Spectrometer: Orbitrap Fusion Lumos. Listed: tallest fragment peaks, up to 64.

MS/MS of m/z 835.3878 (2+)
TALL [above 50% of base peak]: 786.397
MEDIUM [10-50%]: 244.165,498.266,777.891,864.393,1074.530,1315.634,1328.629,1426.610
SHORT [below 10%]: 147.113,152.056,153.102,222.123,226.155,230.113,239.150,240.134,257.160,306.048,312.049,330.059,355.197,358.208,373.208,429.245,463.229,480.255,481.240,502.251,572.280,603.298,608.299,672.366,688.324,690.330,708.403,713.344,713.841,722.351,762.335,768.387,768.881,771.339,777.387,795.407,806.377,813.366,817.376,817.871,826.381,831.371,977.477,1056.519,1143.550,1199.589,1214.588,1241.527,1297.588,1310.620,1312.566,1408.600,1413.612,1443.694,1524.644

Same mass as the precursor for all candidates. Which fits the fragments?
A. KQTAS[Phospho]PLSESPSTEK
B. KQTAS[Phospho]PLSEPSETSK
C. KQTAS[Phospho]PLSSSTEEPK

Candidate C. The b and y ion matches total 14 for A, 14 for B and 19 for C.

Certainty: confident
Labelled peaks: y(1) 147.113, y(2) 244.165, y(3) 373.208, y(4) 502.251, y(5) 603.298, y(6) 690.330, y(8) 864.393, y(9) 977.477, y(10) 1074.530, y(11) 1241.527, y(12) 1312.566, y(13) 1413.612, y(14)++ 771.339, b(2) 257.160, b(3) 358.208, b(4) 429.245, b(7) 806.377, b(13) 1426.610, b(14)++ 762.335, y(2)-H2O 226.155, y(3)-H2O 355.197, y(10)-H2O 1056.519, y(11)-H3PO4 1143.550, y(11)-H3PO4++ 572.280, y(12)-H3PO4 1214.588, y(13)-H3PO4 1315.634, y(14)-H3PO4 1443.694, y(14)-NH3 1524.644, y(14)-H3PO4++ 722.351, b(2)-H2O 239.150, b(2)-NH3 240.134, b(5)-H3PO4 498.266, b(7)-H3PO4 708.403, b(12)-H3PO4 1199.589, b(13)-H3PO4 1328.629, b(13)-H2O 1408.600, b(14)-H3PO4++ 713.344, prec-H3PO4++ 786.397, prec-H2O++ 826.381, int(QT) 230.113, b(14)-H3PO4++ iso1 713.841